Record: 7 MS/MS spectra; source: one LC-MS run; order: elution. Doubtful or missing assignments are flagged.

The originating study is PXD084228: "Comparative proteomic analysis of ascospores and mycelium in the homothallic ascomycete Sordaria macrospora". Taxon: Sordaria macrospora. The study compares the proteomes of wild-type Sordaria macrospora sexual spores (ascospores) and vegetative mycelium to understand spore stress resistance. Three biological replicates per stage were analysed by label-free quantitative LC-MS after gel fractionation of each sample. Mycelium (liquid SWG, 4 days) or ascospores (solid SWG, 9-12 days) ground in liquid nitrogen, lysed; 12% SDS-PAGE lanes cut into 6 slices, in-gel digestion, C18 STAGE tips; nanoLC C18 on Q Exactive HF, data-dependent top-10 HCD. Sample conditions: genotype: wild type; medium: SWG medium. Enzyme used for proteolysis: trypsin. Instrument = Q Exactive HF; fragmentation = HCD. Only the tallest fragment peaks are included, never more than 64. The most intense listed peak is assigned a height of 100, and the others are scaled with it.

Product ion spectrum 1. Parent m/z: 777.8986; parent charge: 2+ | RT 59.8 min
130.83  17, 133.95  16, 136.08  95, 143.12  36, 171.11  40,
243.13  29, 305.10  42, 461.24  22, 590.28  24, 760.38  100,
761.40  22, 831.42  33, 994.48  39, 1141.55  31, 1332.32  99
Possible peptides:
1. GLIEFYAGLEQGEK selected as M+1 - high, 99%
PTMs: none | Intensity explained: 70% | Taxon: Sordaria macrospora
Peak annotations:
130.83  17 [?], 133.95  16 [?], 136.08  95 [Imm-Y], 143.12  36 [a2], 171.11  40 [b2],
243.13  29 [int IE], 305.10  42 [?], 461.24  22 [y4], 590.28  24 [y5], 760.38  100 [y7],
761.40  22 [?], 831.42  33 [y8], 994.48  39 [y9], 1141.55  31 [y10], 1332.32  99 [?]

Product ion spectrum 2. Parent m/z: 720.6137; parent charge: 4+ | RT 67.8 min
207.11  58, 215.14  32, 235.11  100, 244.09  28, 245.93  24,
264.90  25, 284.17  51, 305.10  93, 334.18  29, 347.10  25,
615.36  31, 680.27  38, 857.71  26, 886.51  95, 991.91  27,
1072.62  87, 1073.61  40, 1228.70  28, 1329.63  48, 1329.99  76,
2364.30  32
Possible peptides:
1. YAVAC(cam)DPIDGSSNLDAGVSVGTIFAIHK selected as M+2 - fairly high, 85%
PTMs: carbamidomethylation on C5 | Intensity explained: 61% | Taxon: Sordaria macrospora
Peak annotations:
207.11  58 [a2], 215.14  32 [int TI], 235.11  100 [b2], 244.09  28 [int DAG], 245.93  24 [?],
264.90  25 [?], 284.17  51 [y2], 305.10  93 [?], 334.18  29 [b3], 347.10  25 [int AC(cam)D],
615.36  31 [y5], 680.27  38 [b6], 857.71  26 [?], 886.51  95 [y8], 991.91  27 [?],
1072.62  87 [y10], 1073.61  40 [?], 1228.70  28 [y12], 1329.63  48 [?], 1329.99  76 [?],
2364.30  32 [?]

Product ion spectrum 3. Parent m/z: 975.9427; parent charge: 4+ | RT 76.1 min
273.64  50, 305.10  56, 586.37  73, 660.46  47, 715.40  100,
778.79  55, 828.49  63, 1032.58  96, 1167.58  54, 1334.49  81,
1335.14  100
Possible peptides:
1. KSDASN(deam)LYSEADASM(ox)DSLEGFSPMDTTGFIEINAIR selected as M+1 - very low, 25%
2. KSDASNLYSEADASMDSLEGFSPM(ox)DTTGFIEINAIR selected as M+2 - very low, 20%
3. KSDASNLYSEADASM(ox)DSLEGFSPMDTTGFIEINAIR selected as M+2 - very low, 10%
Peak annotations, taking the likeliest candidate:
273.64  50 [?], 305.10  56 [?], 586.37  73 [y5], 660.46  47 [?], 715.40  100 [y6],
778.79  55 [?], 828.49  63 [y7], 1032.58  96 [y9], 1167.58  54 [?], 1334.49  81 [?],
1335.14  100 [?]

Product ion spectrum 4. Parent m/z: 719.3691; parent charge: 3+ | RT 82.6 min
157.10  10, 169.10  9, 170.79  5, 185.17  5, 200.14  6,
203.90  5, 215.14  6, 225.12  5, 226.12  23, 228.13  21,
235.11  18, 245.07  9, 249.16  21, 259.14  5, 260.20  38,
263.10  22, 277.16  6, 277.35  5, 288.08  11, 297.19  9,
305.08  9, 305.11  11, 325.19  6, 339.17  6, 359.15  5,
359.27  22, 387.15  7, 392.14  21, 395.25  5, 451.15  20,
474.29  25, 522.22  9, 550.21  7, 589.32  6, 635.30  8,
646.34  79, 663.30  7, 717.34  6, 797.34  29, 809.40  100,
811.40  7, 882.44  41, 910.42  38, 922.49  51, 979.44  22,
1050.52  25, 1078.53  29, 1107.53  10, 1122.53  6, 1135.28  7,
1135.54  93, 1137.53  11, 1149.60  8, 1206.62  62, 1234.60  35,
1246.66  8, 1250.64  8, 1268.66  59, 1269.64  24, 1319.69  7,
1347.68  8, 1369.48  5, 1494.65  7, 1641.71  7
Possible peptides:
1. GVFDELNLPAGVLYGDDVLK + a sodium ion in place of a proton (+21.982 Da) (site open) - fairly high, 90%
Taxon: Sordaria macrospora
Peak annotations:
157.10  10 [b2], 169.10  9 [int PA], 170.79  5 [?], 185.17  5 [?], 200.14  6 [int LN-CO],
203.90  5 [?], 215.14  6 [?], 225.12  5 [?], 226.12  23 [int PAG], 228.13  21 [int LN],
235.11  18 [?], 245.07  9 [?], 249.16  21 [?], 259.14  5 [?], 260.20  38 [y2],
263.10  22 [?], 277.16  6 [?], 277.35  5 [?], 288.08  11 [int GDD], 297.19  9 [?],
305.08  9 [?], 305.11  11 [?], 325.19  6 [int NLP], 339.17  6 [?], 359.15  5 [?],
359.27  22 [y3], 387.15  7 [int GDDV], 392.14  21 [?], 395.25  5 [?], 451.15  20 [int YGDD],
474.29  25 [y4], 522.22  9 [?], 550.21  7 [?], 589.32  6 [y5], 635.30  8 [?],
646.34  79 [y6], 663.30  7 [?], 717.34  6 [?], 797.34  29 [b7], 809.40  100 [y7],
811.40  7 [?], 882.44  41 [a8], 910.42  38 [b8], 922.49  51 [y8], 979.44  22 [?],
1050.52  25 [a10], 1078.53  29 [b10], 1107.53  10 [?], 1122.53  6 [?], 1135.28  7 [?],
1135.54  93 [b11], 1137.53  11 [?], 1149.60  8 [y11], 1206.62  62 [a12], 1234.60  35 [b12],
1246.66  8 [y12], 1250.64  8 [?], 1268.66  59 [?], 1269.64  24 [?], 1319.69  7 [a13],
1347.68  8 [b13], 1369.48  5 [?], 1494.65  7 [?], 1641.71  7 [?]

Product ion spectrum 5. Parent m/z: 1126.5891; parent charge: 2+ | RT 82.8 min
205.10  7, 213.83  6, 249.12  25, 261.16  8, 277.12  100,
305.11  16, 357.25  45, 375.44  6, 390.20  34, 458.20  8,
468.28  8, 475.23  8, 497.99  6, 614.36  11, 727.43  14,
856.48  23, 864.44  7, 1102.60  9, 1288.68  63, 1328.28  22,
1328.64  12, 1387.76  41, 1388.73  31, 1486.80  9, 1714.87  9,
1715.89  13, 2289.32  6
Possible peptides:
1. FELFGGNVVGEFVELQEPLK selected as M+1 - fairly high, 85%
2. FELFGGN(deam)VVGEFVELQEPLK - very low, 15%
PTMs: none | Intensity explained: 74% | Taxon: Sordaria macrospora
Peak annotations, taking the likeliest candidate:
205.10  7 [int FG], 213.83  6 [?], 249.12  25 [a2], 261.16  8 [int LF], 277.12  100 [b2],
305.11  16 [?], 357.25  45 [y3], 375.44  6 [?], 390.20  34 [b3], 458.20  8 [?],
468.28  8 [y4-H2O], 475.23  8 [?], 497.99  6 [?], 614.36  11 [y5], 727.43  14 [y6],
856.48  23 [y7], 864.44  7 [b8], 1102.60  9 [y9], 1288.68  63 [y11], 1328.28  22 [?],
1328.64  12 [?], 1387.76  41 [y12], 1388.73  31 [?], 1486.80  9 [y13], 1714.87  9 [?],
1715.89  13 [?], 2289.32  6 [?]

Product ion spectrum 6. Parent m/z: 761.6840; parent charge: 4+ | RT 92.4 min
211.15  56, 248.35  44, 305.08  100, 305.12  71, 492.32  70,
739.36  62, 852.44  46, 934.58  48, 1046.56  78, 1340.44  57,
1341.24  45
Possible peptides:
1. VEGQDPLIPPALLISEIPITDAALETVVK selected as M+2 - low, 60%
Peak annotations:
211.15  56 [?], 248.35  44 [?], 305.08  100 [?], 305.12  71 [?], 492.32  70 [int PPALL],
739.36  62 [b7], 852.44  46 [b8], 934.58  48 [?], 1046.56  78 [b10], 1340.44  57 [?],
1341.24  45 [?]

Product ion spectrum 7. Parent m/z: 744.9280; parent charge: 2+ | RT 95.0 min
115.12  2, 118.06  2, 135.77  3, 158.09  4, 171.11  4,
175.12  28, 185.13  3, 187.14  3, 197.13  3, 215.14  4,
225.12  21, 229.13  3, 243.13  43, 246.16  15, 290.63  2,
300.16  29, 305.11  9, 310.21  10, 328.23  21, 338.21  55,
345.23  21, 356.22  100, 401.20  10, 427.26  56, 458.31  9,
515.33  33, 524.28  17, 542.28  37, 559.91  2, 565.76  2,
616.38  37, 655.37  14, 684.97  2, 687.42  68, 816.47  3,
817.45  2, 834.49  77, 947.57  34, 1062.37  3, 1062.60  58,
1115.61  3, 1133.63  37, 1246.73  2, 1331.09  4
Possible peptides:
1. (fo)-ITLADLFATGIVAR - fairly high, 90%
PTMs: formylation on the N-terminus | Intensity explained: 94% | Taxon: Sordaria macrospora
Peak annotations:
115.12  2 [?], 118.06  2 [?], 135.77  3 [?], 158.09  4 [y1-NH3], 171.11  4 [int GI],
175.12  28 [y1], 185.13  3 [int LA], 187.14  3 [?], 197.13  3 [?], 215.14  4 [a2],
225.12  21 [b2-H2O], 229.13  3 [y2-NH3], 243.13  43 [b2], 246.16  15 [y2], 290.63  2 [?],
300.16  29 [int LAD], 305.11  9 [?], 310.21  10 [?], 328.23  21 [a3], 338.21  55 [b3-H2O],
345.23  21 [y3], 356.22  100 [b3], 401.20  10 [int TLAD], 427.26  56 [b4], 458.31  9 [y4],
515.33  33 [y5], 524.28  17 [b5-H2O], 542.28  37 [b5], 559.91  2 [?], 565.76  2 [?],
616.38  37 [y6], 655.37  14 [b6], 684.97  2 [?], 687.42  68 [y7], 816.47  3 [y8-H2O],
817.45  2 [y8-NH3], 834.49  77 [y8], 947.57  34 [y9], 1062.37  3 [?], 1062.60  58 [y10],
1115.61  3 [?], 1133.63  37 [y11], 1246.73  2 [y12], 1331.09  4 [?]